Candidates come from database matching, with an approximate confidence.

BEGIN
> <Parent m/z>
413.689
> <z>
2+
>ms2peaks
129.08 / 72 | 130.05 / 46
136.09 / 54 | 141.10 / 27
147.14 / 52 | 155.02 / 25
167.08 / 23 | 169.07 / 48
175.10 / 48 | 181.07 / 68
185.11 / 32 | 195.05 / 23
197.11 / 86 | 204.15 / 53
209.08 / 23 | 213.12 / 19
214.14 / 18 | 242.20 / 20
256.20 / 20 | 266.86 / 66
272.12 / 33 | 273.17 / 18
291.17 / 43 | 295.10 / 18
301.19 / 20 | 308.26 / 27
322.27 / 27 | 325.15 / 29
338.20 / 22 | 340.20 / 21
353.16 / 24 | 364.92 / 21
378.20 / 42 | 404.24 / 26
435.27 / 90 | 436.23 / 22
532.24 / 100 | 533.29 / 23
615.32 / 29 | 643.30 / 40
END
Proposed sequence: LT(ph)PGSSGK
Posterior probability: 99%
Calculated monoisotopic mass: 825.3633 Da
Explained intensity: 50%
Source protein: G protein-regulated inducer of neurite outgrowth 1 (Gprin1, Q3UNH4)
Location: 255-262
Organism: Mus musculus
Precursor neutral mass: 825.363 Da
Residues whose order the peaks leave open: L1-T2
Explained peaks:
- 129.08: y1-H2O
- 147.14: y1
- 197.11: b2-H3PO4
- 204.15: y2
- 266.86: y6²⁺
- 291.17: y3
- 295.10: b2
- 308.26: y7-H3PO4²⁺
- 364.92: prec-H3PO4²⁺
- 378.20: y4
- 435.27: y5
- 436.23: y5 13C
- 532.24: y6
- 533.29: y6 13C
- 615.32: y7-H3PO4

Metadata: The sample was obtained from Mus musculus. The mass spectrometer was Orbitrap Fusion Lumos. Fragment masses are of low resolution, good to about 0.5 m/z.